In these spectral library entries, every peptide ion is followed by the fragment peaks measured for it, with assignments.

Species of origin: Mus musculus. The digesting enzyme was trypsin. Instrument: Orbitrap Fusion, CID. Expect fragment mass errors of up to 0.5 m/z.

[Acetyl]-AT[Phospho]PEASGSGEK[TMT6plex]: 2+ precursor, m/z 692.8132
294.33 1
298.04 8
376.31 22 y1
377.35 2 y1 iso1
423.24 4 b4-H3PO4
494.22 3 b5-H3PO4
505.50 6 y2
521.05 11 b4
522.37 2
528.06 1
536.89 10 y9-H2O(2+)
537.69 2
545.74 67 y9(2+)
546.48 7
547.14 1
562.33 21 y3
563.33 2 y3 iso1
564.25 2
581.33 1 b6-H3PO4
587.41 7 y10-H3PO4(2+)
591.54 3
592.21 27 b5
593.13 4 b5 iso1
622.01 2
627.61 4
629.26 1
630.85 1
634.69 11
635.30 7
636.17 42 y10(2+)
637.11 3
643.89 100 parent-H3PO4(2+)
645.06 6
649.50 8 y4
651.21 1
654.44 1
659.88 3
661.30 6 b6-H2O
665.84 1
672.36 3
674.79 18
679.16 26 b6
683.86 56 parent-H2O(2+)
684.83 4
706.48 40 y5
718.22 4 b7-H2O
725.17 2 b8-H3PO4
733.61 2
736.07 2
755.59 1
773.30 1
775.65 2
793.62 42 y6
805.04 3
805.74 1
823.19 13 b8
835.79 2
852.47 2
862.34 2 b9-H2O
864.51 16 y7
891.90 2
896.31 2
1009.26 11 b10
1009.87 1
Certainty: high, 99%